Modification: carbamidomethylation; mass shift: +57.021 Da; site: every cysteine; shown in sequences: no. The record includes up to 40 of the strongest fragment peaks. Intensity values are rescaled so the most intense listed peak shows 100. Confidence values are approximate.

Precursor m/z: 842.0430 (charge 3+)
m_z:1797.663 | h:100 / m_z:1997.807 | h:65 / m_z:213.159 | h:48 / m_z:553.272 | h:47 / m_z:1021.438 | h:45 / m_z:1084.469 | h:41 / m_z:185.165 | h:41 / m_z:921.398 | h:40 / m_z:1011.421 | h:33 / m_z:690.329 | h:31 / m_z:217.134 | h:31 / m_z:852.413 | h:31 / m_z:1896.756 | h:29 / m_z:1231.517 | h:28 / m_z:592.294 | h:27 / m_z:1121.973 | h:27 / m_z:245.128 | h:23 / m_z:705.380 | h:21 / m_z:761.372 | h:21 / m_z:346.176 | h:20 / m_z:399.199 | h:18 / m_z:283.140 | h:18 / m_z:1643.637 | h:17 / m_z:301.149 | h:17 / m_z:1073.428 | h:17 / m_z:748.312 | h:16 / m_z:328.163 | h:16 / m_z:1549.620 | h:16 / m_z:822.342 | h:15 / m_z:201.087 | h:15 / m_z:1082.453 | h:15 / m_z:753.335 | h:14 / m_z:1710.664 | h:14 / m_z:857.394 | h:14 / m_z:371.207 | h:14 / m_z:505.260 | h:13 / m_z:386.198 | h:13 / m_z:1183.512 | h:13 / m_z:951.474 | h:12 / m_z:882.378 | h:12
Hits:
1. IVAPFTVSCGTCFYCAHGFSSR: 90%
Modified residues: only the fixed ones; Calculated monoisotopic mass: 2523.1134 Da; Precursor mass error: -2.4 ppm; Cleavages seen: 8 of 21; Protein match: S-(Hydroxymethyl)glutathione dehydrogenase (SMACR_00118, A0A8S8ZQR7); Observed mass: 2523.107 Da; Residues whose order the peaks leave open: I1-V2, A3-C9, G10-C12, G18-R22
Interpreted peaks:
- b2, 213.16
- y5, 553.27
- y9, 1084.47
- a2, 185.17
- y8, 921.40
- y6, 690.33
- y10, 1231.52
- y2-NH3, 245.13
- y7, 761.37
- internal PFT, 346.18
- internal PFT-H2O, 328.16
- y13, 1549.62
Likely also present: AEISDVGNAVTDGADCVM[+15.9949]LSGETAK [z=3] - b2 201.09, y5 505.26, y6 592.29, y7 705.38, y8 852.41, b9 857.39, y9 951.47

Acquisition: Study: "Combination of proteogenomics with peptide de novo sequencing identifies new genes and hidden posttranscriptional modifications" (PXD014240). Organism of origin: Sordaria macrospora. Sample details: strain: R19027 (wild type); genotype: wild type; genome: PRJNA391581; material: mycelium; time: 7 days; medium: BMM liquid medium; method: trypsin digestion, pH 8. Enzyme: trypsin.